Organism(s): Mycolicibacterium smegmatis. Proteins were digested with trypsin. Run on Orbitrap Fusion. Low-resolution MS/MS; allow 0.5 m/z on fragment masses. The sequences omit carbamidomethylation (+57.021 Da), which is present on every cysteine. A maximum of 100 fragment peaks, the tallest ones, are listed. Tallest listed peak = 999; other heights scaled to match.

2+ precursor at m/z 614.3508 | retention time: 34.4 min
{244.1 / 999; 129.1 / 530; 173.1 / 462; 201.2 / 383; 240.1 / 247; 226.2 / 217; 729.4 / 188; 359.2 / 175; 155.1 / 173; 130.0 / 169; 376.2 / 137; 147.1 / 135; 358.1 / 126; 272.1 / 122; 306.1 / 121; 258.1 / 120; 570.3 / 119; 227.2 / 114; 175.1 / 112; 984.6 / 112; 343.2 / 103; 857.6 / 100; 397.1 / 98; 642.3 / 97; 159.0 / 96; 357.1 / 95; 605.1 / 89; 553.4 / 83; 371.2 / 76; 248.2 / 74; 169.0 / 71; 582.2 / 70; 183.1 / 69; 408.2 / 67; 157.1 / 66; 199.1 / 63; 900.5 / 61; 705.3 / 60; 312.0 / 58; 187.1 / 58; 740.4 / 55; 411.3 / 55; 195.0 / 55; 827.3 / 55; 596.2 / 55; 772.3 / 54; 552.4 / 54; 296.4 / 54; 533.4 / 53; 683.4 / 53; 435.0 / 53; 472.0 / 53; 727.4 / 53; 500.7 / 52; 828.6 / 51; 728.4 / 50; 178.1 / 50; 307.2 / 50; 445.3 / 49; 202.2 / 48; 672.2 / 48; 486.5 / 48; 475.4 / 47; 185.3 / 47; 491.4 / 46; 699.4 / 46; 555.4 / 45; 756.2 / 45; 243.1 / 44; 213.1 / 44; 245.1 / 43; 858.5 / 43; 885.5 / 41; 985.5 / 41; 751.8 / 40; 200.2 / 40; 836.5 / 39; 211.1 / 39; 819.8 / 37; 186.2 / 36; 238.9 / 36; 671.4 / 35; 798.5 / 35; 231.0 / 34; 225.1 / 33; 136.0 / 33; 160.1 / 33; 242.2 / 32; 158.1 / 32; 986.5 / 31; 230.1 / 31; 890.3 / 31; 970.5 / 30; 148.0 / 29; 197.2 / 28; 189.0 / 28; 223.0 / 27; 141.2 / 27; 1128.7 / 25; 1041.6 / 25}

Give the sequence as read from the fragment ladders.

The precursor ion at m/z 614.3508 carries charge 2+, so its neutral mass is 1226.687 Da.

Stepping through the y ions from the C-terminus, beginning from water plus a proton (19.018):
y1 147.1: +128.1 = K/Q
y2 244.1: +97.0 = P
y3 359.2: +115.1 = D
y 729.4: +370.2 = an unresolved gap
y 857.6: +128.2 = K/Q
y 1041.6: +184.0 = a gap that may be A + L/I, or P + S (this step gives no order)
y 1128.7: +87.1 = S
The gap from the last y ion to the whole peptide (MH+) is 99.0, which corresponds to V

Reading the b ions from the N-terminus, with a proton (1.007) as the start:
b 187.1: +186.1 = a gap that may be W, or A + D, or E + G, or S + V (this step gives no order)
b 258.1: +71.0 = A
b 371.2: +113.1 = L/I
b 570.3: +199.1 = a gap that may be A + K/Q (this step gives no order)
b 683.4: +113.1 = L/I
b 984.6: +301.2 = a gap that may be D + W (this step gives no order)
Between the last b ion and the whole peptide (MH+ - H2O): 225.1 = a gap that may be K/Q + P (this step gives no order)

b 570.3 plus y 729.4 differs from the neutral mass plus two protons by 71.0 = A
b 683.4 plus y 359.2 differs from the neutral mass plus two protons by 186.1 = a gap that may be W, or A + D, or E + G, or S + V (this step gives no order)

Reading, N- to C-terminus: VSAL(K/Q)AL<gap 186.1>DP(K/Q) (unresolved stretches are given as masses). L stands for leucine or isoleucine, which have the same mass.

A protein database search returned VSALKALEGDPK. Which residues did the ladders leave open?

The gap of 186.1 is EG, calculated 186.064.
Whole peptide: calculated 1226.687 Da, measured 1226.687.

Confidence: 99%
Peak annotations:
129.1	y1-H2O
147.1	y1
159.0	a2
187.1	b2
226.2	y2-H2O
230.1	a3
240.1	b3-H2O
244.1	y2
258.1	b3
343.2	a4
359.2	y3
371.2	b4
552.4	b6-H2O
553.4	b6-NH3
570.3	b6
683.4	b7
729.4	y7
857.6	y8
858.5	y8 M+1
984.6	b10
985.5	b10 M+1
1041.6	y10
1128.7	y11